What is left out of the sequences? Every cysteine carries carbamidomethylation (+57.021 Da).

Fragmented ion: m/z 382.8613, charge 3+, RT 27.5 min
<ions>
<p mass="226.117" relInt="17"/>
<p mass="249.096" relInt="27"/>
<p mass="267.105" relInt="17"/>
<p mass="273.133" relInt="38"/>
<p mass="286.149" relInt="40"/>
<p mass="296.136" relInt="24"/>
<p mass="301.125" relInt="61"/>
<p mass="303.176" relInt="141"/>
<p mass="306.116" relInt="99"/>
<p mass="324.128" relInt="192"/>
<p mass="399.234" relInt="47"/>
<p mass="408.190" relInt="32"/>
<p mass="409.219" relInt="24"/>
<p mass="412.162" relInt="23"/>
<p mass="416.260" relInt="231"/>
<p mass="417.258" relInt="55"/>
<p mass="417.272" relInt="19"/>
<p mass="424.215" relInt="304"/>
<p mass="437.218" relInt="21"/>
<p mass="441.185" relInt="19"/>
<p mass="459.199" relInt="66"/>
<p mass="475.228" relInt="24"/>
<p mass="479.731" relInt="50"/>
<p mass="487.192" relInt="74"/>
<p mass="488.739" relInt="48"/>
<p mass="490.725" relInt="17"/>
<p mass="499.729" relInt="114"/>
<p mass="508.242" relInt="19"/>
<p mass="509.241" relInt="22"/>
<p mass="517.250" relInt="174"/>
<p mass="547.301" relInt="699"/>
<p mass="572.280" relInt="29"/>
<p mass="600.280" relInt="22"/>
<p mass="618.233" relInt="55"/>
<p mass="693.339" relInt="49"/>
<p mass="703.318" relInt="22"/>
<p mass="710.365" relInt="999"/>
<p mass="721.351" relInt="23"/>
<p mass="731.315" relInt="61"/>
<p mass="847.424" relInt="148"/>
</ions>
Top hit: LGEHYMLQR, 0.99
Monoisotopic mass: 1145.5652 Da | Precursor mass error: -2.7 ppm | Neutral mass: 1145.562 Da | Order not shown by the fragments: Q8-R9
Peak annotations: 303.176 is y2, 416.260 is y3, 547.301 is y4, 710.365 is y5, 847.424 is y6, 424.215 is y6 2+, 488.739 is y7 2+, 517.250 is y8 2+, 437.218 is b4, 600.280 is b5, 731.315 is b6, 286.149 is y2-NH3, 399.234 is y3-NH3, 693.339 is y5-NH3, 479.731 is y7-H2O 2+, 508.242 is y8-H2O 2+, 409.219 is a4, 572.280 is a5, 703.318 is a6, 324.128 is int GEH, 487.192 is int GEHY

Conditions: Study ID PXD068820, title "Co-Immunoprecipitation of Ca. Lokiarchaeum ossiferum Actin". The biological material was derived from Candidatus Lokiarchaeum ossiferum. Experimental condition: material: formaldehyde-crosslinked cell lysate; treatment: IgG beads (control); extract: immunoprecipitation, on-bead digest. Digestion protease: trypsin. The instrument was timsTOF HT.